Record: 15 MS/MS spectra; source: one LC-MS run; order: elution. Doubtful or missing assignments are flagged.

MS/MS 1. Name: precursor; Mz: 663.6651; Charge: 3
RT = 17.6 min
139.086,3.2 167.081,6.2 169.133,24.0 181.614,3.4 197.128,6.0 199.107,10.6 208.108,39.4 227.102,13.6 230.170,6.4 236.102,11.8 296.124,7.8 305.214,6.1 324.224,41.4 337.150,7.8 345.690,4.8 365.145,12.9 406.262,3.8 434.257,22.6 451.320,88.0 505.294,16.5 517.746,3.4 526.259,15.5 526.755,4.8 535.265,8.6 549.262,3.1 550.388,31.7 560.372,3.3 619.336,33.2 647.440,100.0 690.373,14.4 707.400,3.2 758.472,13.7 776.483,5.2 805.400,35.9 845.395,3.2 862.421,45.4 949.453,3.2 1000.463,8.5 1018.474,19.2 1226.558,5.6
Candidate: [TMTpro]-EANAN[Deamidated]GS[Phospho]SPEPVK[TMTpro] 85%
Modifications: a TMTpro tag on the N-terminus, deamidation on N5, phosphorylation on S7 and a TMTpro tag on K13
Organism: Homo sapiens
Neutral mass: 1987.973 Da
Ions assigned: y3+ = 647.440; y1+ = 451.320; b6+ = 862.421; y3++ = 324.224; b5+ = 805.400; b3+ = 619.336; y2+ = 550.388; PV-CO internal = 169.133; b1+ = 434.257; b8-H3PO4+ = 1018.474; b2+ = 505.294; b4+ = 690.373; y4-H2O+ = 758.472; PE internal = 227.102; PE-CO internal = 199.107; cleaved tag = 305.214; PV internal = 197.128; y4+ = 776.483; a1+ = 406.262; b6-NH3+ = 845.395

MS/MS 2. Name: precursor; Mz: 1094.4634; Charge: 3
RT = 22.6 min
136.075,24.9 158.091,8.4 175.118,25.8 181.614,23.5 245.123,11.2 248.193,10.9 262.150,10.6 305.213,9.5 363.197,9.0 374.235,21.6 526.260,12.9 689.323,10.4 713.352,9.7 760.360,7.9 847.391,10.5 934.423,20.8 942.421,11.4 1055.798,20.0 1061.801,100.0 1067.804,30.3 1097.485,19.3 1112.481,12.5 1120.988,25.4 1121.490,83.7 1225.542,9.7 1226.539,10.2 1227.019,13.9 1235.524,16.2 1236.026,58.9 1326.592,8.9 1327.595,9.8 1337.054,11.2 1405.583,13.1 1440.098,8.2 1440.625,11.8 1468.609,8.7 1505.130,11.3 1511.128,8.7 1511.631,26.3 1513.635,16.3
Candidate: [TMTpro]-S[Phospho]HSDNDRPNC[Carbamidomethyl]SWNTQYSSAYYTSR at M+1 90% / [TMTpro]-SHS[Phospho]DNDRPNC[Carbamidomethyl]SWNTQYSSAYYTSR at M+1 5%
Same sequence; the site is what is uncertain.
Modifications: a TMTpro tag on the N-terminus, phosphorylation on S1 and carbamidomethylation on C10
Organism: Homo sapiens
Neutral mass: 3280.368 Da (M+1 peak)
Ions assigned for the leading candidate: y18++ iso1 = 1121.490; y20++ iso1 = 1236.026; y1+ = 175.118; y18++ = 1120.988; Y immonium = 136.075; y8+ = 934.423; y9+ = 1097.485; y20++ = 1235.524; y20-NH3++ = 1227.019; y4+ = 526.260; y18-NH3++ = 1112.481; y12+ = 1440.625; b6-H3PO4+ = 942.421; y2-NH3+ = 245.123; y2+ = 262.150; y7+ = 847.391; y5+ = 689.323; y10+ iso1 = 1226.539; y11+ iso1 = 1327.595; y10+ = 1225.542; b4-H3PO4+ = 713.352; cleaved tag = 305.213; y3+ = 363.197; y11+ = 1326.592; y1-NH3+ = 158.091; y6+ = 760.360

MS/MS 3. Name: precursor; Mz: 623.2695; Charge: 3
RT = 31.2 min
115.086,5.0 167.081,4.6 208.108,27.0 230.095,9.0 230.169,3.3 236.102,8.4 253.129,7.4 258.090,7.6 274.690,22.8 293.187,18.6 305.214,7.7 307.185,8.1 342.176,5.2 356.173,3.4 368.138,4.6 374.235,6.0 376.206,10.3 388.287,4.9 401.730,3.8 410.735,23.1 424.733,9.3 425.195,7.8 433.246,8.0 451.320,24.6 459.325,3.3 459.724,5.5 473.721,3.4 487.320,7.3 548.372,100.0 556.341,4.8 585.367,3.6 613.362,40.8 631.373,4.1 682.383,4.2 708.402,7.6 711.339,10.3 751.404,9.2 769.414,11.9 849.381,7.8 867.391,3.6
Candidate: [TMTpro]-S[Phospho]LS[Phospho]GSS[Phospho]PC[Carbamidomethyl]PK[TMTpro] 45% / [TMTpro]-S[Phospho]LSGS[Phospho]S[Phospho]PC[Carbamidomethyl]PK[TMTpro] 40% / [TMTpro]-S[Phospho]LS[Phospho]GS[Phospho]SPC[Carbamidomethyl]PK[TMTpro] 5%
Same sequence; the site is what is uncertain.
Organism: Homo sapiens
Neutral mass: 1866.787 Da
Ions assigned for the leading candidate: y2+ = 548.372; y1+ = 451.320; y2++ = 274.690; b4-H3PO4+ = 711.339; cleaved tag = 305.214; y3+ = 708.402; b2-H3PO4+ = 487.320

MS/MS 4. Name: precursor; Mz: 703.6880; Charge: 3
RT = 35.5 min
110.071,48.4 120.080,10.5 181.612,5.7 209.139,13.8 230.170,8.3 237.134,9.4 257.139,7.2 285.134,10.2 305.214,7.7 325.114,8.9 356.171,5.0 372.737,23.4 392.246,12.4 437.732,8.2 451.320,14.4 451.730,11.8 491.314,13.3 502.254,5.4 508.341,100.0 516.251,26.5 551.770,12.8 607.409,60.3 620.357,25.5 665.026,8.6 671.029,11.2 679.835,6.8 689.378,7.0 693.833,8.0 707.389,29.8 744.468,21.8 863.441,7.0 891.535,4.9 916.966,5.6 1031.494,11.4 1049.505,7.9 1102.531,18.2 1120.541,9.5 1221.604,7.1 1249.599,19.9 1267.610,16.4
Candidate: [TMTpro]-SVESSS[Phospho]GEAFHVGK[TMTpro] 60% / [TMTpro]-SVESS[Phospho]SGEAFHVGK[TMTpro] 35%
Same sequence; the site is what is uncertain.
Organism: Bos taurus
Neutral mass: 2108.042 Da
Ions assigned for the leading candidate: y2+ = 508.341; y3+ = 607.409; H immonium = 110.071; b4+ = 707.389; b3+ = 620.357; y4++ = 372.737; y4+ = 744.468; b10-H3PO4+ = 1267.610; y1+ = 451.320; HV-CO internal = 209.139; b2+ = 491.314; b1+ = 392.246; p-H3PO4+++ = 671.029; F immonium = 120.080; FH internal = 285.134; b9-H3PO4+ = 1120.541; HV internal = 237.134; b8-H3PO4+ = 1049.505; cleaved tag = 305.214; FH-CO internal = 257.139; b6-H3PO4+ = 863.441; b4-H2O+ = 689.378; AFH internal = 356.171; y5+ = 891.535

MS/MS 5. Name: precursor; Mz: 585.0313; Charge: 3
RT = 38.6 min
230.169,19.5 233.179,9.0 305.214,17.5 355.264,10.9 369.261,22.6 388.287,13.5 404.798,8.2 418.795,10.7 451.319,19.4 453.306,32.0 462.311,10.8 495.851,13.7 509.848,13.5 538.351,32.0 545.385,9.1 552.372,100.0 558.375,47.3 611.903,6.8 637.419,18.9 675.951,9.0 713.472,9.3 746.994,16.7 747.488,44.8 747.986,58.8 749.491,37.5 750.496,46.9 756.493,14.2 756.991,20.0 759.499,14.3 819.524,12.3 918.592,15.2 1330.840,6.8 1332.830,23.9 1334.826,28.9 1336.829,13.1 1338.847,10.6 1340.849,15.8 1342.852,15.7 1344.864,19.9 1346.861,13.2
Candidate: [TMTpro]-K[TMTpro]VS[Phospho]IVSK[TMTpro] 95%
Modifications: a TMTpro tag on the N-terminus, a TMTpro tag on K1, phosphorylation on S3 and a TMTpro tag on K7
Organism: Homo sapiens
Neutral mass: 1752.072 Da
Ions assigned: p-H3PO4+++ = 552.372; y4+ = 750.496; b3-H3PO4++ = 453.306; y2+ = 538.351; b1++ = 369.261; y1+ = 451.319; y3+ = 637.419; cleaved tag = 305.214; y6-H3PO4+ = 918.592; b4-H3PO4++ = 509.848; y5-H3PO4+ = 819.524; b2++ = 418.795

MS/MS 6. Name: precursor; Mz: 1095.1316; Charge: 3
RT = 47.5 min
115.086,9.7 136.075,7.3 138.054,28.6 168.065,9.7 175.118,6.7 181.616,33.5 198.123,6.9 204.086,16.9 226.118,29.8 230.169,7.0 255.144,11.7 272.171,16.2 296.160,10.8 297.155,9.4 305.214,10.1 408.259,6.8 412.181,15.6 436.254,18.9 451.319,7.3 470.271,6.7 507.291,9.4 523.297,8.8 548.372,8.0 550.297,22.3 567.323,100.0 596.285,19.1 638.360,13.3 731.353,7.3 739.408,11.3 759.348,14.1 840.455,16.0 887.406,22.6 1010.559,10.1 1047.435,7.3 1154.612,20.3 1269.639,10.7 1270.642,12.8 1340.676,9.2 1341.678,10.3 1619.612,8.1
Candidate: [TMTpro]-MC[Carbamidomethyl]YQC[Carbamidomethyl]ES[Phospho]EDEPQADGSGLTTAPPTPR at M+2 99%
Modifications: a TMTpro tag on the N-terminus, carbamidomethylation on C2, carbamidomethylation on C5 and phosphorylation on S7
Organism: Homo sapiens
Neutral mass: 3282.373 Da (M+2 peak)
Ions assigned: y5+ = 567.323; PQ internal = 226.118; b4+ = 887.406; y5-NH3+ = 550.297; y12+ = 1154.612; b2+ = 596.285; b1+ = 436.254; y2+ = 272.171; y8+ = 840.455; PQAD internal = 412.181; b3+ = 759.348; y6+ = 638.360; y13+ iso1 = 1270.642; y2-NH3+ = 255.144; y7+ = 739.408; PPT internal = 296.160; y13+ = 1269.639; y14+ iso1 = 1341.678; cleaved tag = 305.214; y10+ = 1010.559; PQA internal = 297.155; y14+ = 1340.676; Y immonium = 136.075; b5+ = 1047.435; a3+ = 731.353; PQ-CO internal = 198.123; a1+ = 408.259; y1+ = 175.118; y4+ = 470.271

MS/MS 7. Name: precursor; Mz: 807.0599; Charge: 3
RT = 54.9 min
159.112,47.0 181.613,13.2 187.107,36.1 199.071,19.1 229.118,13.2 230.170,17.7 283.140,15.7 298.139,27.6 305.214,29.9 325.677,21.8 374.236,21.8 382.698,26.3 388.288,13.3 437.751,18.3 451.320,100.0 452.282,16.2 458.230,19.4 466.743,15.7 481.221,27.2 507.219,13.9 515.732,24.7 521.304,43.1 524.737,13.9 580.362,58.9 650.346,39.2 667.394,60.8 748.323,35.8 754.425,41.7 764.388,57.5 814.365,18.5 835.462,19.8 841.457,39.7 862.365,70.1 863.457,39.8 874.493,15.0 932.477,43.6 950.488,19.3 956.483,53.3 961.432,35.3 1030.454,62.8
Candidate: [TMTpro]-S[Phospho]FENVSVESVDSSSEK[TMTpro] at M+1 99%
Modifications: a TMTpro tag on the N-terminus, phosphorylation on S1 and a TMTpro tag on K16
Organism: Homo sapiens
Neutral mass: 2418.158 Da (M+1 peak)
Ions assigned: y1+ = 451.320; b4+ = 862.365; b6-H2O+ = 1030.454; y3+ = 667.394; y2+ = 580.362; b4-H3PO4+ = 764.388; y6+ = 956.483; VS-CO internal = 159.112; b2-H3PO4+ = 521.304; y4+ = 754.425; b5-H3PO4+ = 863.457; y5+ = 841.457; b3-H3PO4+ = 650.346; VS internal = 187.107; b3+ = 748.323; b5+ = 961.432; cleaved tag = 305.214; b6-H3PO4+ = 950.488; VE internal = 229.118

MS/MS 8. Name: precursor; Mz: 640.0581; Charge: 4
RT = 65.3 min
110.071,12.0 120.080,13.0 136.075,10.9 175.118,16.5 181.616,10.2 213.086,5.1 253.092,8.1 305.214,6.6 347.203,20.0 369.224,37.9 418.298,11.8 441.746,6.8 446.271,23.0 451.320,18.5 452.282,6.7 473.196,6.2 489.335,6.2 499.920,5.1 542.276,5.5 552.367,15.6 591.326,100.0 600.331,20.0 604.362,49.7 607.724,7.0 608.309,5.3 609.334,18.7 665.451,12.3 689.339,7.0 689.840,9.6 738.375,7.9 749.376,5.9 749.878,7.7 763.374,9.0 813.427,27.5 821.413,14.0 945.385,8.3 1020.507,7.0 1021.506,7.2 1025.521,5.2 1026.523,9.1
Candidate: [TMTpro]-IADPEHDHTGFLT[Phospho]EYVATR at M+1 98%
Modifications: a TMTpro tag on the N-terminus and phosphorylation on T13
Organism: Homo sapiens
Neutral mass: 2556.203 Da (M+1 peak)
Ions assigned: y5-H2O+ = 591.326; b3+ = 604.362; y4+ = 446.271; y3+ = 347.203; y5+ = 609.334; y1+ = 175.118; y7-H3PO4+ = 821.413; F immonium = 120.080; H immonium = 110.071; b1+ = 418.298; Y immonium = 136.075; b10++ iso1 = 689.840; HD internal = 253.092; y6+ = 738.375; b10++ = 689.339; cleaved tag = 305.214; b2+ = 489.335; DP internal = 213.086

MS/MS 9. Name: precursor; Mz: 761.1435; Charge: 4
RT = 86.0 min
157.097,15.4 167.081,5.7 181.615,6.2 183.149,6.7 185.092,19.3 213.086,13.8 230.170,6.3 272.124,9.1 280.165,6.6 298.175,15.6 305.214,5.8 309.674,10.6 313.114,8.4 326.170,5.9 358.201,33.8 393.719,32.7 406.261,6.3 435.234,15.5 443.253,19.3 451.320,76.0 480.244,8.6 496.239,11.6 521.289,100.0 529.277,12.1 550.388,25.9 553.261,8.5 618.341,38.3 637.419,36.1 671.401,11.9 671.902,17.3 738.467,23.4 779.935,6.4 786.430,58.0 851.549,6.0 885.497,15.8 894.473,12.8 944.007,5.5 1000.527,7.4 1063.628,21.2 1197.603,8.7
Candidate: [TMTpro]-TDPPAVN[Deamidated]GAS[Phospho]LGPSISEPDLTSVK[TMTpro] 90%
Modifications: a TMTpro tag on the N-terminus, deamidation on N7, phosphorylation on S10 and a TMTpro tag on K24
Organism: Homo sapiens
Neutral mass: 3040.545 Da
Ions assigned: b2+ = 521.289; y1+ = 451.320; b5+ = 786.430; b3+ = 618.341; y3+ = 637.419; y2+ = 550.388; y4+ = 738.467; y7+ = 1063.628; PS internal = 185.092; b6+ = 885.497; PSI internal = 298.175; PS-CO internal = 157.097; DP internal = 213.086; VN[Deamidated]G internal = 272.124; b10-H3PO4+ = 1197.603; PPAVN[Deamidated] internal = 480.244; b7+ = 1000.527; PSI-H2O internal = 280.165; y12-H2O++ = 779.935; b1+ = 406.261; y5+ = 851.549; PDL internal = 326.170; cleaved tag = 305.214; PS-H2O internal = 167.081

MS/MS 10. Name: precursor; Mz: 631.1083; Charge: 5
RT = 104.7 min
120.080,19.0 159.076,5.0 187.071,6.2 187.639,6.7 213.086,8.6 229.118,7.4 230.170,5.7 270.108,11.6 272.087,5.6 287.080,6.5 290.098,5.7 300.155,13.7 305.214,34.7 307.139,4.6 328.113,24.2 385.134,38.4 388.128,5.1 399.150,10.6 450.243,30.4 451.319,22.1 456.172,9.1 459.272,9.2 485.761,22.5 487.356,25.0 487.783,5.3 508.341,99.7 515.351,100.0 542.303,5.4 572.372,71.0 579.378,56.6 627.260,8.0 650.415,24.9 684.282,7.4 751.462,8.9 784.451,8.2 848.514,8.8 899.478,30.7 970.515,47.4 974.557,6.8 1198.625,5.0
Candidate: [TMTpro]-PIGPDDAIDALSSDFTC[Carbamidomethyl]GS[Phospho]PTAAGK[TMTpro] 98%
Modifications: a TMTpro tag on the N-terminus, carbamidomethylation on C17, phosphorylation on S19 and a TMTpro tag on K25
Organism: Homo sapiens
Neutral mass: 3150.505 Da
Ions assigned: b2+ = 515.351; y2+ = 508.341; b3+ = 572.372; y3+ = 579.378; b7+ = 970.515; GPDD internal = 385.134; cleaved tag = 305.214; b6+ = 899.478; a2+ = 487.356; y4+ = 650.415; PDD internal = 328.113; y1+ = 451.319; F immonium = 120.080; DAI internal = 300.155; GPD internal = 270.108; PDDA internal = 399.150; y7-H3PO4++ = 459.272; y5+ = 751.462; y6+ = 848.514; PD internal = 213.086; b5+ = 784.451; PDDAID internal = 627.260; ID internal = 229.118; y8-H3PO4+ = 974.557; DA internal = 187.071; SSD internal = 290.098; SSD-H2O internal = 272.087; y8-H3PO4++ = 487.783; DA-CO internal = 159.076; b9+ = 1198.625

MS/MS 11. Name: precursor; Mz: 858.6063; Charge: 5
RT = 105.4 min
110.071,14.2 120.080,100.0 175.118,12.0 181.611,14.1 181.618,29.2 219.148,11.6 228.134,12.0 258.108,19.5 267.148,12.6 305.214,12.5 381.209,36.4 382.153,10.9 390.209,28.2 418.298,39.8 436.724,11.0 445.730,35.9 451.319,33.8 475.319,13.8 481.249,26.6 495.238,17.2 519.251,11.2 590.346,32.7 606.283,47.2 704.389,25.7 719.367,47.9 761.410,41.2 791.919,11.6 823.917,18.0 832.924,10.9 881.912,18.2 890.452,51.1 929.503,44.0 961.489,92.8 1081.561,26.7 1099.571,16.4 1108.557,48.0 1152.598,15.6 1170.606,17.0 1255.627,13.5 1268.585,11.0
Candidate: [TMTpro]-LGDNGEAFFVQETDNDQEVIPM[Oxidation]HLATS[Phospho]PILSEGASR at M+1 90% / [TMTpro]-LGDNGEAFFVQETDNDQEVIPM[Oxidation]HLAT[Phospho]SPILSEGASR at M+1 5%
Same sequence; the site is what is uncertain.
Modifications: a TMTpro tag on the N-terminus, oxidation on M22 and phosphorylation on S27
Organism: Homo sapiens
Neutral mass: 4287.995 Da (M+1 peak)
Ions assigned for the leading candidate: F immonium = 120.080; b7+ = 961.489; b6+ = 890.452; b8+ = 1108.557; y7+ = 719.367; y6+ = 606.283; y9+ = 929.503; b5+ = 761.410; b1+ = 418.298; b3+ = 590.346; y4+ = 390.209; b4+ = 704.389; QE internal = 258.108; y16++ = 881.912; IPM[Oxidation]H internal = 495.238; y12-H3PO4+ = 1170.606; y11-H3PO4+ = 1099.571; H immonium = 110.071; b2+ = 475.319; b9+ = 1255.627; cleaved tag = 305.214; VQ internal = 228.134; y1+ = 175.118; y5+ = 519.251; y12+ = 1268.585; PM[Oxidation]H internal = 382.153; y16-H3PO4++ = 832.924

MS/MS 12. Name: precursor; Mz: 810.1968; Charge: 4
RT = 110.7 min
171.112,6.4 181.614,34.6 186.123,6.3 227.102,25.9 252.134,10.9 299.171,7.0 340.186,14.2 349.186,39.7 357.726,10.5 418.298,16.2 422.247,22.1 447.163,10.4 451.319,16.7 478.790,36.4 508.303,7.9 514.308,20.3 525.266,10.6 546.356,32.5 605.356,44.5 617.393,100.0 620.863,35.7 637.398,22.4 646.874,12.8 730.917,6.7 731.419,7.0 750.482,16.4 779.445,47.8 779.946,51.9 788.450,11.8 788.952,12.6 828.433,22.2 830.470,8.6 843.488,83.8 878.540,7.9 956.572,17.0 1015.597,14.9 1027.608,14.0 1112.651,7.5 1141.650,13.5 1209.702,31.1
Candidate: [TMTpro]-LQAPELANVAGLTPPAT[Phospho]PPHQLWK[TMTpro] 99%
Modifications: a TMTpro tag on the N-terminus, phosphorylation on T17 and a TMTpro tag on K24
Organism: Homo sapiens
Neutral mass: 3236.758 Da
Ions assigned: b3+ = 617.393; b5+ = 843.488; y11-H3PO4++ iso1 = 779.946; y11-H3PO4++ = 779.445; y7++ = 605.356; b2+ = 546.356; y7+ = 1209.702; PE internal = 227.102; y2+ = 637.398; y11++ = 828.433; b6+ = 956.572; y1+ = 451.319; y3+ = 750.482; b1+ = 418.298; y5+ = 1015.597; PEL internal = 340.186; b7+ = 1027.608; b8+ = 1141.650; y8-H3PO4++ = 646.874; PELAN internal = 525.266; PPAT[Phospho] internal = 447.163; y5++ = 508.303; y4+ = 878.540; y6+ = 1112.651; y10-H3PO4++ iso1 = 731.419; LAN internal = 299.171; y10-H3PO4++ = 730.917; VA internal = 171.112

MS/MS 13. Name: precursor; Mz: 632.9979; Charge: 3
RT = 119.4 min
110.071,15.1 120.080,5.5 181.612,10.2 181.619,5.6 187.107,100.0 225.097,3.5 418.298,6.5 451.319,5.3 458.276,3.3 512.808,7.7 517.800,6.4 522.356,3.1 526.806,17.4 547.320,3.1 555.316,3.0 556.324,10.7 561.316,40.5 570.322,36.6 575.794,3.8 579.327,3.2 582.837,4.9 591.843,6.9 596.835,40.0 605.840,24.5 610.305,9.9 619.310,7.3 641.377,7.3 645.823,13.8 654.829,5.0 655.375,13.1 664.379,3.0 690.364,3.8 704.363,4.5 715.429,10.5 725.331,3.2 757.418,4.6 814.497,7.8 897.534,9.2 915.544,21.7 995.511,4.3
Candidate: [TMTpro]-ILS[Phospho]DVTHSAVFGVPA 99%
Modifications: a TMTpro tag on the N-terminus and phosphorylation on S3
Organism: Homo sapiens
Neutral mass: 1895.972 Da
Ions assigned: y2+ = 187.107; b8-H3PO4++ = 570.322; b9-H3PO4++ = 605.840; b6-H3PO4+ = 915.544; b7-H3PO4++ = 526.806; H immonium = 110.071; b9-H2O++ = 645.823; b10-H3PO4++ = 655.375; b4-H3PO4+ = 715.429; b8-H2O++ = 610.305; b5-H3PO4+ = 814.497; b8++ = 619.310; b1+ = 418.298; F immonium = 120.080; b9++ = 654.829; b12-H3PO4++ = 757.418; b10++ = 704.363; b6-H2O+ = 995.511; b7++ = 575.794; HS internal = 225.097

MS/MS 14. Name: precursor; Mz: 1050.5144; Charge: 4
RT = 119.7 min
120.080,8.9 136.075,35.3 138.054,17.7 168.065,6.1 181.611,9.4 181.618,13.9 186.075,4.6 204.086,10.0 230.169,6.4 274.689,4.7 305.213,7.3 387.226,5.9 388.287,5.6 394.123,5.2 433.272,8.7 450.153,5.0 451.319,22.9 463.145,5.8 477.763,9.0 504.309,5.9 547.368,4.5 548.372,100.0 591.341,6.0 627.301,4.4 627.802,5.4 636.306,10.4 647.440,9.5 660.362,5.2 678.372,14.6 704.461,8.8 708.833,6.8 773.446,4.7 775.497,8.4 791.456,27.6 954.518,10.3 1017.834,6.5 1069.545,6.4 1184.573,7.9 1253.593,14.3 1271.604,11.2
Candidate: [TMTpro]-QASSIYDDSYLGYSVAVGEFSGDDTEDFVAGVPK[TMTpro] at M+2 90%
Modifications: a TMTpro tag on the N-terminus and a TMTpro tag on K34
Organism: Homo sapiens
Neutral mass: 4198.028 Da (M+2 peak)
Ions assigned: y2+ = 548.372; Y immonium = 136.075; b5+ = 791.456; y1+ = 451.319; b4+ = 678.372; b9-H2O+ = 1253.593; b9+ = 1271.604; b6+ = 954.518; y3+ = 647.440; F immonium = 120.080; y4+ = 704.461; b1+ = 433.272; y5+ = 775.497; b8+ = 1184.573; cleaved tag = 305.213; b7+ = 1069.545; b3+ = 591.341; b2+ = 504.309; b4-H2O+ = 660.362; YDD internal = 394.123; y2++ = 274.689; b5-H2O+ = 773.446

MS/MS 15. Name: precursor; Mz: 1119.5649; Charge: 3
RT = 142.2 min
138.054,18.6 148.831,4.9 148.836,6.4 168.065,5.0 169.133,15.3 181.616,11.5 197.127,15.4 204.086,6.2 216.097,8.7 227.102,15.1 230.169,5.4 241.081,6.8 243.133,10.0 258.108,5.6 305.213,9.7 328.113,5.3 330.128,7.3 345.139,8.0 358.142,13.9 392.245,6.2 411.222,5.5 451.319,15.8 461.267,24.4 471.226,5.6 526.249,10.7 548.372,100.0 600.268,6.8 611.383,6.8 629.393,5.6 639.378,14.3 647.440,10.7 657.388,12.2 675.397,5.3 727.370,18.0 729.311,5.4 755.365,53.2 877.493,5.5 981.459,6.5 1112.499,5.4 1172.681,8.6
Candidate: [TMTpro]-SS[Phospho]PVPEMLEESQ[Deamidated]ELLEPVVDDVPK[TMTpro] at M+1 70% / [TMTpro]-SS[Phospho]PVPEMLEESQELLEPVVDDVPK[TMTpro] at M+2 20%
Either deamidation, or the instrument picked a heavier isotope.
Organism: Homo sapiens
Neutral mass: 3355.673 Da (M+1 peak)
Ions assigned for the leading candidate: y2+ = 548.372; b4+ = 755.365; b2-H3PO4+ = 461.267; a4+ = 727.370; y1+ = 451.319; PV internal = 197.127; PV-CO internal = 169.133; PE internal = 227.102; PEM internal = 358.142; b4-H3PO4+ = 657.388; PVVDD internal = 526.249; y3+ = 647.440; LE internal = 243.133; cleaved tag = 305.213; y8+ = 1172.681; VDD internal = 330.128; PEMLE internal = 600.268; b6+ = 981.459; b1+ = 392.245; PEML internal = 471.226; PVVD internal = 411.222; y5+ = 877.493; PEMLEE internal = 729.311; b7+ = 1112.499

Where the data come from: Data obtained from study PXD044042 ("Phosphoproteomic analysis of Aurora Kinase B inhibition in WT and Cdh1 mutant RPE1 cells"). The sample was sourced from Homo sapiens. Experimental condition: strain: RPE1; material: cells; tmt mix: wild type and Cdh1 mutant, barasertib and untreated. The protease here was trypsin. The instrument in this experiment was Orbitrap Eclipse; ions were fragmented by HCD.